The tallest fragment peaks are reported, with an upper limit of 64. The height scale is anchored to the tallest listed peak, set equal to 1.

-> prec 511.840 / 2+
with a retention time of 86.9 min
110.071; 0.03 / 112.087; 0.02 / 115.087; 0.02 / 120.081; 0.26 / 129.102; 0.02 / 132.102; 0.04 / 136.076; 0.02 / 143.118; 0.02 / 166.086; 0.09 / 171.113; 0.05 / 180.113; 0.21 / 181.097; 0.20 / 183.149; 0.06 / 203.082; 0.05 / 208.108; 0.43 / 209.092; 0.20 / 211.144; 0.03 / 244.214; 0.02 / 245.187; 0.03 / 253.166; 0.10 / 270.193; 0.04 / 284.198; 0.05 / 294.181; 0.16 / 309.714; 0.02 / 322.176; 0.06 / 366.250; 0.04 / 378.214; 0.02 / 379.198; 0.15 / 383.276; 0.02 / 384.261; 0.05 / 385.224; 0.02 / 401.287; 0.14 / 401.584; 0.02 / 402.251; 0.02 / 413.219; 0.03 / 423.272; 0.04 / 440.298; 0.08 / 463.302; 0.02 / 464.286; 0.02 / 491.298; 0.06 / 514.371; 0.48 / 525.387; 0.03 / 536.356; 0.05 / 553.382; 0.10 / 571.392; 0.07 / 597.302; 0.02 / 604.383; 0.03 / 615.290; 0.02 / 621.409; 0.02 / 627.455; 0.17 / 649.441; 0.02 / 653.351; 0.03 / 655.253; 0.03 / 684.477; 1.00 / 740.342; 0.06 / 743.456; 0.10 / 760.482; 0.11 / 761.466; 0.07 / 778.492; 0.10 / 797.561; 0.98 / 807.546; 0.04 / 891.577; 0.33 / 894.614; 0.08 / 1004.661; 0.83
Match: QPLGLLRLL
Reliability: 0.99
PTMs: none; Molecular formula: C48H87N13O11; Explained intensity: 63%; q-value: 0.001; Neutral mass: 1021.665 Da; Stretches of unproven order: none
Assignments:
110.071; 0.03 = ? / 112.087; 0.02 = R-NH3 immonium / 115.087; 0.02 = ? / 120.081; 0.26 = ? / 129.102; 0.02 = ? / 132.102; 0.04 = y(1) / 136.076; 0.02 = ? / 143.118; 0.02 = int. LG-CO / 166.086; 0.09 = ? / 171.113; 0.05 = int. LG / 180.113; 0.21 = ? / 181.097; 0.20 = ? / 183.149; 0.06 = int. PL-CO / 203.082; 0.05 = ? / 208.108; 0.43 = b(2)-H2O / 209.092; 0.20 = b(2)-NH3 / 211.144; 0.03 = int. PL / 244.214; 0.02 = ? / 245.187; 0.03 = y(2) / 253.166; 0.10 = ? / 270.193; 0.04 = int. LR / 284.198; 0.05 = int. LGL / 294.181; 0.16 = ? / 309.714; 0.02 = ? / 322.176; 0.06 = b(3)-NH3 / 366.250; 0.04 = ? / 378.214; 0.02 = b(4)-H2O / 379.198; 0.15 = b(4)-NH3 / 383.276; 0.02 = y(3)-H2O / 384.261; 0.05 = y(3)-NH3 / 385.224; 0.02 = ? / 401.287; 0.14 = y(3) / 401.584; 0.02 = ? / 402.251; 0.02 = ? / 413.219; 0.03 = ? / 423.272; 0.04 = ? / 440.298; 0.08 = int. GLLR / 463.302; 0.02 = ? / 464.286; 0.02 = ? / 491.298; 0.06 = b(5)-H2O / 514.371; 0.48 = y(4) / 525.387; 0.03 = ? / 536.356; 0.05 = ? / 553.382; 0.10 = ? / 571.392; 0.07 = ? / 597.302; 0.02 = ? / 604.383; 0.03 = b(6)-H2O / 615.290; 0.02 = ? / 621.409; 0.02 = ? / 627.455; 0.17 = y(5) / 649.441; 0.02 = ? / 653.351; 0.03 = ? / 655.253; 0.03 = ? / 684.477; 1.00 = y(6) / 740.342; 0.06 = ? / 743.456; 0.10 = ? / 760.482; 0.11 = b(7)-H2O / 761.466; 0.07 = b(7)-NH3 / 778.492; 0.10 = b(7) / 797.561; 0.98 = y(7) / 807.546; 0.04 = ? / 891.577; 0.33 = b(8) / 894.614; 0.08 = y(8) / 1004.661; 0.83 = ?

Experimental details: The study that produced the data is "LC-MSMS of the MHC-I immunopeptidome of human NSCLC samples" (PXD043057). Species sampled: Homo sapiens. Recorded for this sample: material: lung tumor tissue; clinical group: non-small cell lung carcinoma; extract: MHC class I immunoprecipitation (W6/32), eluted peptides. No protease step here; the peptides were measured undigested. The mass spectrometer was orbitrap.